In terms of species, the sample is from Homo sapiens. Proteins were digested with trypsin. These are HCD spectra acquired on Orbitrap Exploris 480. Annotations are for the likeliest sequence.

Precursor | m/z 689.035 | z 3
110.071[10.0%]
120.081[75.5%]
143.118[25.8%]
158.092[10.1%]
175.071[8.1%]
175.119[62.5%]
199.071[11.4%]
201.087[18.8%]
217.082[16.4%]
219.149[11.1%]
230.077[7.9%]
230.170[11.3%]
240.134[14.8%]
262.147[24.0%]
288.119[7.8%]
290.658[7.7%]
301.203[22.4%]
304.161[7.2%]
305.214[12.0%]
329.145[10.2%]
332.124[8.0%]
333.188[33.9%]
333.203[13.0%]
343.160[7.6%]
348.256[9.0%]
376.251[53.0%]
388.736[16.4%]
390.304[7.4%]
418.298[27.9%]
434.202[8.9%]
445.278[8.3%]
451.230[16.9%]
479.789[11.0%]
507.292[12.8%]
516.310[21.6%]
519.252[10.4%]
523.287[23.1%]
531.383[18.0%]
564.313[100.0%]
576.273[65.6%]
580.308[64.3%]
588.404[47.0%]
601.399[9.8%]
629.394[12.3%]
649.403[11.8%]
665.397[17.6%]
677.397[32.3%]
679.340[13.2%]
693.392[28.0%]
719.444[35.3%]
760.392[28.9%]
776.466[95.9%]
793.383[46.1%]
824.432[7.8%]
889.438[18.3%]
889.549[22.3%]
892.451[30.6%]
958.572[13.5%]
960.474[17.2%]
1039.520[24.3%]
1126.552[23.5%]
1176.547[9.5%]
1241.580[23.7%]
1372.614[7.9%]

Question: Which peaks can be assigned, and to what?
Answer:
y(1) 175.119
y(3) 333.188
y(5) 519.252
y(6) 576.273
y(8) 760.392
y(9) 889.438
y(10) 960.474
y(12) 1176.547
b(1) 418.298
b(2) 531.383
b(3) 588.404
b(4) 719.444
b(5) 776.466
b(6) 889.549
y(1)-17 158.092
b(7)-18 958.572
a(1) 390.304
internal SEA 288.119
whole tag 305.214

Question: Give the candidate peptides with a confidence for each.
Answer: [TMTpro]-LLGMGLSEAEAIGADSAR
Certainty: 99%

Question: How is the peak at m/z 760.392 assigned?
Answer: m/z 760.392 = y(8); the last 8 residues (AIGADSAR), charge 1+.

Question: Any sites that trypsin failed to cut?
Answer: Count: 0.

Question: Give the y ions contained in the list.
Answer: y1, y3, y5, y6, y8, y9, y10 and y12.